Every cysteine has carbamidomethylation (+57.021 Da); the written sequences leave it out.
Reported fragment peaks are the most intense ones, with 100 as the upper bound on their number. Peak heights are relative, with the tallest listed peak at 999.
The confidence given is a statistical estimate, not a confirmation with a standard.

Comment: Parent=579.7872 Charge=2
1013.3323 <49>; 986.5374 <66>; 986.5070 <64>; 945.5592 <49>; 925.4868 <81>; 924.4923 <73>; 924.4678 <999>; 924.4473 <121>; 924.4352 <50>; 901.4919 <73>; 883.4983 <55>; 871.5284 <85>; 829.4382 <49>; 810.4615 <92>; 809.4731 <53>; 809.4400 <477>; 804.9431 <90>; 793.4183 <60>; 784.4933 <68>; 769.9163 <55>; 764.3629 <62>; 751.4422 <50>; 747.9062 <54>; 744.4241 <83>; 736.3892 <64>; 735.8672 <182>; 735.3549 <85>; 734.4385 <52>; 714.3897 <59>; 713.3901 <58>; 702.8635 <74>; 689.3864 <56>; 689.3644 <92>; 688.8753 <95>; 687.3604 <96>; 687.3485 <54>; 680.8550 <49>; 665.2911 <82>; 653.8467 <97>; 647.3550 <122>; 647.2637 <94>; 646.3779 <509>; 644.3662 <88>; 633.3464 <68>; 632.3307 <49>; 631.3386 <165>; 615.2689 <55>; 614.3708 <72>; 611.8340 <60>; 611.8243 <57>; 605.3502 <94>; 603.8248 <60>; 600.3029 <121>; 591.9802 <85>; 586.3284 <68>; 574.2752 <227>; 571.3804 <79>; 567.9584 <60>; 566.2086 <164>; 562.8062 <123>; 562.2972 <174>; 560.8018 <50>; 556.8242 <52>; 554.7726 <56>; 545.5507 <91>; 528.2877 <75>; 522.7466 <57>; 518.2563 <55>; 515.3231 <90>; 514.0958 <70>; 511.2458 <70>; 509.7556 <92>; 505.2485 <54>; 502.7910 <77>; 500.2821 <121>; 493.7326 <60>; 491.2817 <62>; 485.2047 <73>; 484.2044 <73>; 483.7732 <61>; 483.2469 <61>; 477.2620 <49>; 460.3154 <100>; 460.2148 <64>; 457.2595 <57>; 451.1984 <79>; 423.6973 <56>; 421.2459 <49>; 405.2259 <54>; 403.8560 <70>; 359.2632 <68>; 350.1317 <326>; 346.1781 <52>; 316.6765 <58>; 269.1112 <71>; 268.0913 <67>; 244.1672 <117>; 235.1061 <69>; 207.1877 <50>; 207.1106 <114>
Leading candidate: SFDYGETVLK
Confidence: very high
Modifications: none | Precursor mass error: -0.5 ppm | Intensity explained: 28% | Backbone bonds with an ion: 5 of 9 | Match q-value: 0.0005 | Protein: Aminopeptidase (NEF87_003171, A0ABY6HTP2) | Protein positions: 227-236 | Organism: Candidatus Lokiarchaeum | Order not fixed by the main ion series: S1-F2, G5-E6, V8-K10
Peak identities:
207.1106 → a2
235.1061 → b2
350.1317 → b3
359.2632 → y3
405.2259 → y7 2+
460.3154 → y4
646.3779 → y6
809.4400 → y7
924.4678 → y8

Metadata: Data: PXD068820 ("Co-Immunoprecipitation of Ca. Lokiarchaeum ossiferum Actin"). In terms of species, the sample is from Candidatus Lokiarchaeum ossiferum. Sample conditions: material: formaldehyde-crosslinked cell lysate; treatment: anti-Lokiactin antibody pull-down; extract: immunoprecipitation, on-bead digest. The peptides come from proteins digested with trypsin. The experiment used timsTOF HT as its mass spectrometer.